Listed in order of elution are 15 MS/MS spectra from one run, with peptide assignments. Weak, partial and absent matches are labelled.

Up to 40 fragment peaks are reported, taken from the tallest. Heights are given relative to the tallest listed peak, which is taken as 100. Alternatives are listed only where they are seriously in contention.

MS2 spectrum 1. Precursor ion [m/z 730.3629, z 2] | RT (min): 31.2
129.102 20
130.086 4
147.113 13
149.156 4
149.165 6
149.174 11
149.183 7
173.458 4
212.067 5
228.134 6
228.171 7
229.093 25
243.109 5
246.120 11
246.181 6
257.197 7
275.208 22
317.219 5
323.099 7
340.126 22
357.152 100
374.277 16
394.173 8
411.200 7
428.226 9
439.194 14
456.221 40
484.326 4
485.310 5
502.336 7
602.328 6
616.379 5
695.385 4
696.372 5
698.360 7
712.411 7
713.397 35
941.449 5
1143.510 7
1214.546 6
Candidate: NRGEQINESN[+0.9840]AVK, probability 0.85
Calculated monoisotopic mass: 1458.7063 Da | Share of listed intensity explained: 16% | Organism: Fusobacterium nucleatum
What each peak is:
129.102 20 y1-H2O
130.086 4 y1-NH3
147.113 13 y1
149.156 4 ?
149.165 6 ?
149.174 11 ?
149.183 7 ?
173.458 4 ?
212.067 5 ?
228.134 6 ?
228.171 7 y2-H2O
229.093 25 ?
243.109 5 ?
246.120 11 ?
246.181 6 y2
257.197 7 ?
275.208 22 ?
317.219 5 y3
323.099 7 ?
340.126 22 ?
357.152 100 ?
374.277 16 ?
394.173 8 ?
411.200 7 ?
428.226 9 ?
439.194 14 ?
456.221 40 ?
484.326 4 ?
485.310 5 ?
502.336 7 ?
602.328 6 ?
616.379 5 ?
695.385 4 ?
696.372 5 ?
698.360 7 b6
712.411 7 ?
713.397 35 ?
941.449 5 b8
1143.510 7 b10
1214.546 6 b11

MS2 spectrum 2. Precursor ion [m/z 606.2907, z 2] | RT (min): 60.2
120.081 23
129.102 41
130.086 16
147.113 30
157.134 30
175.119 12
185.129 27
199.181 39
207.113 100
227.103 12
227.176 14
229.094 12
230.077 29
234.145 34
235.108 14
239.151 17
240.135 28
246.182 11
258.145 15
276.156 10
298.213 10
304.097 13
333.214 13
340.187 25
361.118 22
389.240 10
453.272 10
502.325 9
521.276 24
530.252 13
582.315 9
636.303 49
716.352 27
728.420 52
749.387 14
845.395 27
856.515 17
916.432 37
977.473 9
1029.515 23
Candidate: SFNNLN[+0.9840]GMVSK, probability 0.99
Calculated monoisotopic mass: 1210.5652 Da | Share of listed intensity explained: 41% | Organism: Fusobacterium nucleatum
What each peak is:
120.081 23 immonium F
129.102 41 y1-H2O
130.086 16 y1-NH3
147.113 30 y1
157.134 30 ?
175.119 12 ?
185.129 27 ?
199.181 39 ?
207.113 100 a2
227.103 12 ?
227.176 14 ?
229.094 12 ?
230.077 29 ?
234.145 34 y2
235.108 14 b2
239.151 17 ?
240.135 28 ?
246.182 11 ?
258.145 15 ?
276.156 10 ?
298.213 10 ?
304.097 13 int. N[+0.9840]GM
333.214 13 y3
340.187 25 ?
361.118 22 ?
389.240 10 ?
453.272 10 ?
502.325 9 ?
521.276 24 y5
530.252 13 ?
582.315 9 ?
636.303 49 y6
716.352 27 ?
728.420 52 ?
749.387 14 y7
845.395 27 ?
856.515 17 ?
916.432 37 ?
977.473 9 y9
1029.515 23 ?

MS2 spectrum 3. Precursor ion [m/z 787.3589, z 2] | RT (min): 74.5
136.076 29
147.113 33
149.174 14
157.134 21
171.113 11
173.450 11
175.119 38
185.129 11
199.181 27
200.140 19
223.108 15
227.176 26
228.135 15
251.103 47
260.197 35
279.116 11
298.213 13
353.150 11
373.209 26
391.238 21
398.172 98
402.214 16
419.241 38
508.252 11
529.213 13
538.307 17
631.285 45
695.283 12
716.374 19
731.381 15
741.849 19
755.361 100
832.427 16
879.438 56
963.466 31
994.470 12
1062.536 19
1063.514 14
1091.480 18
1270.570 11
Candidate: M[+15.9949]RFEDYPAEPFR, probability 0.90
Calculated monoisotopic mass: 1572.7031 Da | Share of listed intensity explained: 39%
What each peak is:
136.076 29 immonium Y
147.113 33 ?
149.174 14 ?
157.134 21 ?
171.113 11 ?
173.450 11 ?
175.119 38 y1
185.129 11 ?
199.181 27 ?
200.140 19 ?
223.108 15 ?
227.176 26 ?
228.135 15 ?
251.103 47 ?
260.197 35 ?
279.116 11 ?
298.213 13 ?
353.150 11 ?
373.209 26 ?
391.238 21 ?
398.172 98 ?
402.214 16 y3-NH3
419.241 38 y3
508.252 11 ?
529.213 13 ?
538.307 17 ?
631.285 45 b5-CH4SO
695.283 12 b5
716.374 19 y6
731.381 15 ?
741.849 19 ?
755.361 100 p-CH4SO^2
832.427 16 ?
879.438 56 y7
963.466 31 ?
994.470 12 y8
1062.536 19 ?
1063.514 14 ?
1091.480 18 b9-CH4SO
1270.570 11 y10

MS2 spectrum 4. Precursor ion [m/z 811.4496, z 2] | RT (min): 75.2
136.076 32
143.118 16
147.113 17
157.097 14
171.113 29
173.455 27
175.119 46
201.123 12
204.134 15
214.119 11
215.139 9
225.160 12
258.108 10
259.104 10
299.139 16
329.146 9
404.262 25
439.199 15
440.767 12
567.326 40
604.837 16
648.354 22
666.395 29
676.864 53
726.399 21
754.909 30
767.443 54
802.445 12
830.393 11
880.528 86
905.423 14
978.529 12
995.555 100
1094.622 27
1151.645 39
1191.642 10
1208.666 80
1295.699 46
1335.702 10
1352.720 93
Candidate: LGVGSGGVDLTVYSK[+14.0157]R, probability 0.90
Calculated monoisotopic mass: 1620.8835 Da | Share of listed intensity explained: 87% | Organism: Fusobacterium nucleatum
What each peak is:
136.076 32 immonium Y
143.118 16 a2
147.113 17 ?
157.097 14 int. GV
171.113 29 b2
173.455 27 ?
175.119 46 y1
201.123 12 int. TV
204.134 15 ?
214.119 11 int. GVG
215.139 9 int. LT
225.160 12 ?
258.108 10 ?
259.104 10 int. GSGG
299.139 16 ?
329.146 9 int. GGVD
404.262 25 y3
439.199 15 ?
440.767 12 ?
567.326 40 y4
604.837 16 y11^2
648.354 22 y12^2
666.395 29 y5
676.864 53 y13^2
726.399 21 y14^2
754.909 30 y15^2
767.443 54 y6
802.445 12 p-H2O^2
830.393 11 ?
880.528 86 y7
905.423 14 ?
978.529 12 y8-NH3
995.555 100 y8
1094.622 27 y9
1151.645 39 y10
1191.642 10 y11-NH3
1208.666 80 y11
1295.699 46 y12
1335.702 10 y13-NH3
1352.720 93 y13

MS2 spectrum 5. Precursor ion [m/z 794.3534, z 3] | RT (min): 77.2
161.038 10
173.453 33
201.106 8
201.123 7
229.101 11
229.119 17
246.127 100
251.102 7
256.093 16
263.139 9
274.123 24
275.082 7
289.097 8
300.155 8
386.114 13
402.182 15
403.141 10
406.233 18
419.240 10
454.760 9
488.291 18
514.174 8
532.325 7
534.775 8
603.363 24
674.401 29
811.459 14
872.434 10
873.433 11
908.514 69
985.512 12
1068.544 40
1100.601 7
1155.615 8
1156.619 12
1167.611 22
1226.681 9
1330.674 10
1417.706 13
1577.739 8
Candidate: C[+57.0215]IQC[+57.0215]NQC[+57.0215]SYVC[+57.0215]PHAAIRPF, probability 0.99
Calculated monoisotopic mass: 2380.0333 Da | Share of listed intensity explained: 68%
What each peak is:
161.038 10 ?
173.453 33 ?
201.106 8 ?
201.123 7 ?
229.101 11 ?
229.119 17 ?
246.127 100 a2
251.102 7 int. SY
256.093 16 ?
263.139 9 y2
274.123 24 b2
275.082 7 int. C[+57.0215]N
289.097 8 int. QC[+57.0215]
300.155 8 ?
386.114 13 ?
402.182 15 b3
403.141 10 int. QC[+57.0215]N
406.233 18 y7^2
419.240 10 y3
454.760 9 y8^2
488.291 18 ?
514.174 8 ?
532.325 7 y4
534.775 8 y9^2
603.363 24 y5
674.401 29 y6
811.459 14 y7
872.434 10 ?
873.433 11 ?
908.514 69 y8
985.512 12 ?
1068.544 40 y9
1100.601 7 ?
1155.615 8 ?
1156.619 12 ?
1167.611 22 y10
1226.681 9 ?
1330.674 10 y11
1417.706 13 y12
1577.739 8 y13

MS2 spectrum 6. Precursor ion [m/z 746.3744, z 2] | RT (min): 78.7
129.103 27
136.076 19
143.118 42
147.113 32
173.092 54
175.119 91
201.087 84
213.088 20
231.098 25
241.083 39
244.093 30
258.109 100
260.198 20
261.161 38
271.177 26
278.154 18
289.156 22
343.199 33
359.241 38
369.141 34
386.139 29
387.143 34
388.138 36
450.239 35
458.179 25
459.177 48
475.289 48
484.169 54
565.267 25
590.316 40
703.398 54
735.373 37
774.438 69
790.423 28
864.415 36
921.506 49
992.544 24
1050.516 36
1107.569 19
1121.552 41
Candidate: AEGIASVEGIDTAMK, probability 0.99
Calculated monoisotopic mass: 1490.7287 Da | Share of listed intensity explained: 34% | Organism: Fusobacterium nucleatum
What each peak is:
129.103 27 y1-H2O
136.076 19 ?
143.118 42 ?
147.113 32 y1
173.092 54 a2
175.119 91 ?
201.087 84 b2
213.088 20 ?
231.098 25 ?
241.083 39 ?
244.093 30 ?
258.109 100 b3
260.198 20 ?
261.161 38 ?
271.177 26 ?
278.154 18 y2
289.156 22 ?
343.199 33 ?
359.241 38 ?
369.141 34 ?
386.139 29 ?
387.143 34 ?
388.138 36 ?
450.239 35 y4
458.179 25 ?
459.177 48 ?
475.289 48 ?
484.169 54 ?
565.267 25 y5
590.316 40 ?
703.398 54 ?
735.373 37 y7
774.438 69 ?
790.423 28 ?
864.415 36 y8
921.506 49 ?
992.544 24 ?
1050.516 36 y10
1107.569 19 ?
1121.552 41 y11

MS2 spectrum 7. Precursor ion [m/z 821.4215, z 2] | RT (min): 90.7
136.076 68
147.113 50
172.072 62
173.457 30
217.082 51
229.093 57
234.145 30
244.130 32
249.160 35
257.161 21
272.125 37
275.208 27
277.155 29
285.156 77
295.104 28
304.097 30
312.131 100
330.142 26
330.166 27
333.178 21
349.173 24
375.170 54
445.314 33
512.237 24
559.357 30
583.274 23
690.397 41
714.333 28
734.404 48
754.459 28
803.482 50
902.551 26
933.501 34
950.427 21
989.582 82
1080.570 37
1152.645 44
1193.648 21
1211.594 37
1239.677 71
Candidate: MN[+0.9840]GVSYSVLMNGLKK, probability 0.98
Calculated monoisotopic mass: 1640.8266 Da | Share of listed intensity explained: 44% | Organism: Fusobacterium nucleatum
What each peak is:
136.076 68 immonium Y
147.113 50 y1
172.072 62 ?
173.457 30 ?
217.082 51 ?
229.093 57 ?
234.145 30 ?
244.130 32 int. GVS
249.160 35 ?
257.161 21 ?
272.125 37 int. N[+0.9840]GV
275.208 27 y2
277.155 29 ?
285.156 77 int. NGL
295.104 28 ?
304.097 30 b3
312.131 100 ?
330.142 26 ?
330.166 27 ?
333.178 21 ?
349.173 24 ?
375.170 54 ?
445.314 33 y4
512.237 24 ?
559.357 30 y5
583.274 23 ?
690.397 41 y6
714.333 28 ?
734.404 48 ?
754.459 28 ?
803.482 50 y7
902.551 26 y8
933.501 34 ?
950.427 21 ?
989.582 82 y9
1080.570 37 ?
1152.645 44 y10
1193.648 21 ?
1211.594 37 ?
1239.677 71 y11

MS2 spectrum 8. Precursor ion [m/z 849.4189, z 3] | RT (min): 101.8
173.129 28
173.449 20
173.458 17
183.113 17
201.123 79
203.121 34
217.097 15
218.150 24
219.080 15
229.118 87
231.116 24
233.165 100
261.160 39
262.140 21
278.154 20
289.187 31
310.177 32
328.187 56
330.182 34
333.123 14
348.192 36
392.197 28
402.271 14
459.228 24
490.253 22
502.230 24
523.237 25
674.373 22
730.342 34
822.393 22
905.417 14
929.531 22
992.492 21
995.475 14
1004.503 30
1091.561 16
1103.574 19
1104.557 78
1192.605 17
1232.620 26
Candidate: SKNFEVKFISM[+15.9949]N[+0.9840]PGFEAIDIDK, probability 0.40; or SKN[+0.9840]FEVKFISM[+15.9949]NPGFEAIDIDK, probability 0.10
What each peak is (best match):
173.129 28 ?
173.449 20 ?
173.458 17 ?
183.113 17 ?
201.123 79 ?
203.121 34 ?
217.097 15 ?
218.150 24 ?
219.080 15 ?
229.118 87 ?
231.116 24 ?
233.165 100 ?
261.160 39 ?
262.140 21 y2
278.154 20 ?
289.187 31 ?
310.177 32 ?
328.187 56 ?
330.182 34 b3
333.123 14 ?
348.192 36 ?
392.197 28 ?
402.271 14 ?
459.228 24 ?
490.253 22 y4
502.230 24 ?
523.237 25 ?
674.373 22 y6
730.342 34 ?
822.393 22 ?
905.417 14 ?
929.531 22 ?
992.492 21 ?
995.475 14 ?
1004.503 30 ?
1091.561 16 ?
1103.574 19 ?
1104.557 78 y10
1192.605 17 ?
1232.620 26 ?

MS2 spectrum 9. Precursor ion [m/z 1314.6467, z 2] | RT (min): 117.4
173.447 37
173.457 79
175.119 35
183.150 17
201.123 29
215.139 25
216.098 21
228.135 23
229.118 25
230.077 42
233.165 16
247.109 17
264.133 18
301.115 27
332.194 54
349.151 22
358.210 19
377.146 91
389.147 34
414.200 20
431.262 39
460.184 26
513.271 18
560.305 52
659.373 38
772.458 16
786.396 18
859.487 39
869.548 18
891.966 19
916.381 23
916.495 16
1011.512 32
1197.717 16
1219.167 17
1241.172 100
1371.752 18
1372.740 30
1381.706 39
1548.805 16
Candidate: NDFLTGGFLDGTNDSTLSIVEVGQK as its M+1 isotope, probability 0.85
Calculated monoisotopic mass: 2626.2762 Da | Share of listed intensity explained: 35% | Organism: Fusobacterium nucleatum
What each peak is:
173.447 37 ?
173.457 79 ?
175.119 35 ?
183.150 17 ?
201.123 29 ?
215.139 25 ?
216.098 21 int. TGG
228.135 23 ?
229.118 25 ?
230.077 42 b2
233.165 16 ?
247.109 17 ?
264.133 18 ?
301.115 27 ?
332.194 54 y3
349.151 22 a3
358.210 19 ?
377.146 91 b3
389.147 34 ?
414.200 20 int. EVGQ
431.262 39 y4
460.184 26 ?
513.271 18 ?
560.305 52 y5
659.373 38 y6
772.458 16 y7
786.396 18 ?
859.487 39 y8
869.548 18 ?
891.966 19 ?
916.381 23 ?
916.495 16 ?
1011.512 32 ?
1197.717 16 ?
1219.167 17 ?
1241.172 100 ?
1371.752 18 ?
1372.740 30 ?
1381.706 39 ?
1548.805 16 ?

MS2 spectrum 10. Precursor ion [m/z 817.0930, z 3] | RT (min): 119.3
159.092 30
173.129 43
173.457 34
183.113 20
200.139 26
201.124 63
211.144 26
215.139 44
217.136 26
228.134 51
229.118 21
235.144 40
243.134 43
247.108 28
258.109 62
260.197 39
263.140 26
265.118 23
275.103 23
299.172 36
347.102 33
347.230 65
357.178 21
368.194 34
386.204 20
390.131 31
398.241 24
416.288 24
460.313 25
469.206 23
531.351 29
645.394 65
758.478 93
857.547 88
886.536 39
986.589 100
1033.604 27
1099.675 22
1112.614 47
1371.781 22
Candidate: GAEYSN[+0.9840]GVGAAVGTNLEVINALSLK as its M+1 isotope, probability 0.90
Calculated monoisotopic mass: 2447.2544 Da | Share of listed intensity explained: 50% | Organism: Fusobacterium nucleatum
What each peak is:
159.092 30 ?
173.129 43 ?
173.457 34 ?
183.113 20 ?
200.139 26 ?
201.124 63 ?
211.144 26 ?
215.139 44 ?
217.136 26 ?
228.134 51 int. VGA
229.118 21 ?
235.144 40 ?
243.134 43 ?
247.108 28 ?
258.109 62 b3
260.197 39 y2
263.140 26 ?
265.118 23 ?
275.103 23 ?
299.172 36 int. INA
347.102 33 ?
347.230 65 y3
357.178 21 int. NLE
368.194 34 ?
386.204 20 int. GTNL
390.131 31 ?
398.241 24 int. VINA
416.288 24 ?
460.313 25 y4
469.206 23 ?
531.351 29 y5
645.394 65 y6
758.478 93 y7
857.547 88 y8
886.536 39 ?
986.589 100 y9
1033.604 27 ?
1099.675 22 y10
1112.614 47 ?
1371.781 22 y13

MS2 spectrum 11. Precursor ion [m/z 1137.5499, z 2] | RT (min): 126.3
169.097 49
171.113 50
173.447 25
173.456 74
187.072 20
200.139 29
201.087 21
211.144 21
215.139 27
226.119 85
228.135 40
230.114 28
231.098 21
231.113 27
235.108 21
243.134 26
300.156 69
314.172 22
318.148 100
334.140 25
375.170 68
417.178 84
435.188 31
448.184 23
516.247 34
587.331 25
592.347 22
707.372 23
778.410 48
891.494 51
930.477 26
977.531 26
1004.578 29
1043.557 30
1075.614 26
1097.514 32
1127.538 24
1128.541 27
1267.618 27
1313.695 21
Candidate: DAFTVGIVDDVTHTSLEVGPAM, probability 0.60
What each peak is:
169.097 49 ?
171.113 50 ?
173.447 25 ?
173.456 74 ?
187.072 20 b2
200.139 29 ?
201.087 21 ?
211.144 21 ?
215.139 27 ?
226.119 85 int. GPA
228.135 40 ?
230.114 28 ?
231.098 21 ?
231.113 27 ?
235.108 21 ?
243.134 26 ?
300.156 69 ?
314.172 22 ?
318.148 100 y3
334.140 25 b3
375.170 68 y4
417.178 84 b4-H2O
435.188 31 b4
448.184 23 ?
516.247 34 b5-H2O
587.331 25 ?
592.347 22 ?
707.372 23 ?
778.410 48 ?
891.494 51 ?
930.477 26 ?
977.531 26 ?
1004.578 29 ?
1043.557 30 ?
1075.614 26 ?
1097.514 32 ?
1127.538 24 ?
1128.541 27 p-H2O^2
1267.618 27 ?
1313.695 21 ?

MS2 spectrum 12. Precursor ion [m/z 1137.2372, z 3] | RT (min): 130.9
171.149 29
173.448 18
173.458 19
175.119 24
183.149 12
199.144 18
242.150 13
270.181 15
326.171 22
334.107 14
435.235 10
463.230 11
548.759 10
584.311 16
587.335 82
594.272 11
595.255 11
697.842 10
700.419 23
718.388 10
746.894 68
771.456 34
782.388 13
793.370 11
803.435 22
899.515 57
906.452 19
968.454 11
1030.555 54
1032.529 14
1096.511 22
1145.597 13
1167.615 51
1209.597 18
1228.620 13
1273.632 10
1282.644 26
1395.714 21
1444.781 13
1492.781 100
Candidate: VVAM[+15.9949]DLHADQIQGFFDIPLDHMQALPLMAR as its M+1 isotope, probability 0.98
Calculated monoisotopic mass: 3407.6829 Da | Share of listed intensity explained: 84% | Organism: Fusobacterium nucleatum
What each peak is:
171.149 29 a2
173.448 18 ?
173.458 19 ?
175.119 24 y1
183.149 12 ?
199.144 18 b2
242.150 13 int. QI
270.181 15 b3
326.171 22 int. DIP
334.107 14 int. AM[+15.9949]D
435.235 10 ?
463.230 11 int. PLDH
548.759 10 b10^2
584.311 16 y10^2
587.335 82 y5
594.272 11 int. PLDHM
595.255 11 ?
697.842 10 b13^2
700.419 23 y6
718.388 10 b7-CH4SO
746.894 68 y13^2
771.456 34 y7
782.388 13 b7
793.370 11 ?
803.435 22 y14^2
899.515 57 y8
906.452 19 ?
968.454 11 b9
1030.555 54 y9
1032.529 14 ?
1096.511 22 b10
1145.597 13 b11-CH4SO
1167.615 51 y10
1209.597 18 b11
1228.620 13 ?
1273.632 10 ?
1282.644 26 y11
1395.714 21 y12
1444.781 13 ?
1492.781 100 y13

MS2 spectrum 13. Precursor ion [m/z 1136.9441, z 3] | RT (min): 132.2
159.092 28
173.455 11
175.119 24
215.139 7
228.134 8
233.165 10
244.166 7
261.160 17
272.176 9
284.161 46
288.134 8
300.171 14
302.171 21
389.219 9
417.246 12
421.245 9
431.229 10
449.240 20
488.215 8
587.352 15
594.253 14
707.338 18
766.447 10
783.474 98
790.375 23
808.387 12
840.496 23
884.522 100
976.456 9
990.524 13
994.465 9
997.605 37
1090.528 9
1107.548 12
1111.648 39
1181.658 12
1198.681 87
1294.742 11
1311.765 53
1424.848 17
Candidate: STIFLQSNVPEHTELTWLLSNITPVGLLER as its M+1 isotope, probability 0.90
Calculated monoisotopic mass: 3406.8137 Da | Share of listed intensity explained: 86% | Organism: Fusobacterium nucleatum
What each peak is:
159.092 28 immonium W
173.455 11 ?
175.119 24 y1
215.139 7 int. TI
228.134 8 int. NI
233.165 10 int. IF-CO
244.166 7 ?
261.160 17 int. IF
272.176 9 int. WL-CO
284.161 46 b3-H2O
288.134 8 int. TW
300.171 14 int. WL
302.171 21 b3
389.219 9 int. FLQ
417.246 12 y3
421.245 9 a4
431.229 10 b4-H2O
449.240 20 b4
488.215 8 ?
587.352 15 y5
594.253 14 int. PEHTE
707.338 18 int. PEHTEL
766.447 10 y7-NH3
783.474 98 y7
790.375 23 ?
808.387 12 ?
840.496 23 ?
884.522 100 y8
976.456 9 ?
990.524 13 b9
994.465 9 ?
997.605 37 y9
1090.528 9 ?
1107.548 12 ?
1111.648 39 y10
1181.658 12 y11-NH3
1198.681 87 y11
1294.742 11 y12-NH3
1311.765 53 y12
1424.848 17 y13

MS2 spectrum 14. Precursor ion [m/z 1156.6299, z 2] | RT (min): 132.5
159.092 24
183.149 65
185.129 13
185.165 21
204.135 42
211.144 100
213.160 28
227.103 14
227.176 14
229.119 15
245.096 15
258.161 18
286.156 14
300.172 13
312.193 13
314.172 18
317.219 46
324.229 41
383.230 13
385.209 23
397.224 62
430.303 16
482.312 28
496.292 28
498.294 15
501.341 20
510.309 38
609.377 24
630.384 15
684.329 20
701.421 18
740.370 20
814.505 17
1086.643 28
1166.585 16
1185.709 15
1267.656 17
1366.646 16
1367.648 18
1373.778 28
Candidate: LPIWVENEANMSILAEAIIGK as its M+1 isotope, probability 0.98
Calculated monoisotopic mass: 2310.2294 Da | Share of listed intensity explained: 76% | Organism: Fusobacterium nucleatum
What each peak is:
159.092 24 immonium W
183.149 65 a2
185.129 13 int. LA
185.165 21 ?
204.135 42 y2
211.144 100 b2
213.160 28 ?
227.103 14 ?
227.176 14 int. IL
229.119 15 int. VE
245.096 15 ?
258.161 18 int. WV-CO
286.156 14 int. WV
300.172 13 int. IW
312.193 13 ?
314.172 18 int. LAE
317.219 46 y3
324.229 41 b3
383.230 13 ?
385.209 23 int. LAEA
397.224 62 int. PIW
430.303 16 y4
482.312 28 a4
496.292 28 int. PIWV
498.294 15 ?
501.341 20 y5
510.309 38 b4
609.377 24 b5
630.384 15 y6
684.329 20 ?
701.421 18 y7
740.370 20 ?
814.505 17 y8
1086.643 28 ?
1166.585 16 b10
1185.709 15 ?
1267.656 17 ?
1366.646 16 b12-H2O
1367.648 18 b12-H2O+i
1373.778 28 ?

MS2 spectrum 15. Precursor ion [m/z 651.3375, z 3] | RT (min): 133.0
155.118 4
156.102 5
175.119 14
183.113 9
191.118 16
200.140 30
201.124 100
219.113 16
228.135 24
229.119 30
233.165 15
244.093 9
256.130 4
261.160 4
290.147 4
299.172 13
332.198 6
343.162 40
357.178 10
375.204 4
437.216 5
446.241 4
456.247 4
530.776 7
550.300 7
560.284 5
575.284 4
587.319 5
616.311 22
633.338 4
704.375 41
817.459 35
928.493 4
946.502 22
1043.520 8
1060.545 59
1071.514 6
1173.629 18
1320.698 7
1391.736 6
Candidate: INITSLNSYEVKKDGDR, probability 0.30; or ENNEAAKKAYTEIINNK as its M+2 isotope, probability 0.30
What each peak is (best match):
155.118 4 ?
156.102 5 ?
175.119 14 y1
183.113 9 ?
191.118 16 ?
200.140 30 a2
201.124 100 ?
219.113 16 ?
228.135 24 b2
229.119 30 ?
233.165 15 ?
244.093 9 ?
256.130 4 ?
261.160 4 ?
290.147 4 y2
299.172 13 ?
332.198 6 ?
343.162 40 ?
357.178 10 ?
375.204 4 ?
437.216 5 ?
446.241 4 ?
456.247 4 ?
530.776 7 ?
550.300 7 ?
560.284 5 ?
575.284 4 ?
587.319 5 ?
616.311 22 ?
633.338 4 ?
704.375 41 ?
817.459 35 y7
928.493 4 y8-H2O
946.502 22 y8
1043.520 8 ?
1060.545 59 ?
1071.514 6 ?
1173.629 18 ?
1320.698 7 ?
1391.736 6 ?

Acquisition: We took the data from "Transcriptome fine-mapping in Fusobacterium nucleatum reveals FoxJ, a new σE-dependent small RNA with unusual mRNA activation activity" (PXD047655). Sampled organism(s): Fusobacterium nucleatum subsp. nucleatum ATCC 23726. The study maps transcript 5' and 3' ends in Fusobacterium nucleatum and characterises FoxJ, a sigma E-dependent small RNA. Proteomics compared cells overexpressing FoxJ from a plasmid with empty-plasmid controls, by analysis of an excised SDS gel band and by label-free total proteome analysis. The sample: strain: ATCC 23726; material: cells; genome: NZ_CP028109.1. The protein sample was treated with trypsin for digestion. Note that the data were acquired on Orbitrap Fusion with HCD fragmentation.